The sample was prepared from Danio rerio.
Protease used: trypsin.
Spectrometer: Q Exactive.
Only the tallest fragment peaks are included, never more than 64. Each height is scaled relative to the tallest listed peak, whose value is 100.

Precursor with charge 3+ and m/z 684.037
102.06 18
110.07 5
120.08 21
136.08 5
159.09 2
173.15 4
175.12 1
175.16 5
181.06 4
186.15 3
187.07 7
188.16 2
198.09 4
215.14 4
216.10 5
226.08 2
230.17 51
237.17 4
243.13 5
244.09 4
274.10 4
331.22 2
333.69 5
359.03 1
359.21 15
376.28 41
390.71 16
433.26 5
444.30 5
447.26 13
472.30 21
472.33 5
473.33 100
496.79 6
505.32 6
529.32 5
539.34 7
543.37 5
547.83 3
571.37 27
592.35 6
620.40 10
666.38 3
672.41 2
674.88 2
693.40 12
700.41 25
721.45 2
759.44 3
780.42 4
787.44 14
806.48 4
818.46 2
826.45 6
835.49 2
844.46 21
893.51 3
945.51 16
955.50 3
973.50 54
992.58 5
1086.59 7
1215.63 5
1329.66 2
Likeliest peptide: (tmt)-ELVESGELENTFPK(tmt) 99%
Modified residues: a TMT 6/10/11-plex tag on the N-terminus and a TMT 6/10/11-plex tag on K14
Chemical formula: C86[13C]8H150N18[15N]2O30
Calculated mass: 2049.1036 Da
Bond coverage: 13 of 13
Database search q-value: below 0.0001
From protein: Glutaredoxin 3 (glrx3, Q5XJ54)
Residues: 209-222
Order not fixed by the main ion series: none
Assigned peaks:
- 102.06: immonium E
- 120.08: immonium F
- 187.07: int. GE
- 198.09: int. NT-18
- 215.14: int. EL-28
- 216.10: int. NT
- 226.08: int. EN-18
- 230.17: intact tag
- 237.17: y2(2+)
- 243.13: int. EL
- 244.09: int. EN
- 274.10: int. ESG
- 331.22: a1
- 359.21: b1
- 376.28: y1
- 444.30: a2
- 472.30: b2
- 473.33: y2
- 543.37: a3
- 571.37: b3
- 620.40: y3
- 672.41: a4
- 700.41: b4
- 721.45: y4
- 759.44: a5
- 787.44: b5
- 818.46: y5-17
- 826.45: b6-18
- 835.49: y5
- 844.46: b6
- 945.51: a7
- 955.50: b7-18
- 973.50: b7
- 1086.59: b8
- 1215.63: b9
- 1329.66: b10